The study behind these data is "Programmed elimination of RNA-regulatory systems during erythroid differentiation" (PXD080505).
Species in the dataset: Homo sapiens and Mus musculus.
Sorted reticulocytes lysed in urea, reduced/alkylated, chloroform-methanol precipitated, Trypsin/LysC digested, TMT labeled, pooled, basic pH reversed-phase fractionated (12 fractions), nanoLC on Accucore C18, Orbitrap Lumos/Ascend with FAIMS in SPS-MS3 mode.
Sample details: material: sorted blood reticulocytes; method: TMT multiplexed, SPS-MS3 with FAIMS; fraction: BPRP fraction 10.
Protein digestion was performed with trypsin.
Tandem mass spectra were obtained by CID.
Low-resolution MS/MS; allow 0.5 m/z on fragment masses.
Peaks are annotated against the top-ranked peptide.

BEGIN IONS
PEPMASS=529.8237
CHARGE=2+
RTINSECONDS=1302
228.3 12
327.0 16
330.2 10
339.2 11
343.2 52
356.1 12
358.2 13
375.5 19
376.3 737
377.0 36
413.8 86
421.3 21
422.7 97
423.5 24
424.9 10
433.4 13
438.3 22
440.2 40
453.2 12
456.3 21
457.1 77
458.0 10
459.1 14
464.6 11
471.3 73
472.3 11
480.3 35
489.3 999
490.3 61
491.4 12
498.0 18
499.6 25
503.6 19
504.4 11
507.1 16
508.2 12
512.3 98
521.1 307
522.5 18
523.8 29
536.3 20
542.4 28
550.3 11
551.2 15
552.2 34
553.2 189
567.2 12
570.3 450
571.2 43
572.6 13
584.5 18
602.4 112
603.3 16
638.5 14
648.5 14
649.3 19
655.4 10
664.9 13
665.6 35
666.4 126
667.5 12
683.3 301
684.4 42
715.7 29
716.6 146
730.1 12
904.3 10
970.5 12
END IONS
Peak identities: 343.2 b3, 376.3 y1, 422.7 y5^2+, 440.2 b4-17, 457.1 b4, 458.0 b4 isotope, 480.3 y6^2+, 489.3 y2, 490.3 y2 isotope, 521.1 p-18^2+, 552.2 b5-18, 553.2 b5-17, 570.3 b5, 571.2 b5 isotope, 602.4 y3, 603.3 y3 isotope, 666.4 b6-17, 667.5 b6-17 isotope, 683.3 b6, 684.4 b6 isotope, 716.6 y4
Peptide matches: {"VDQNLLK[TMT6plex]": "99%"}
Intensity explained: 80% | Cleavages seen: 6 of 6 | Observed mass: 1057.633 Da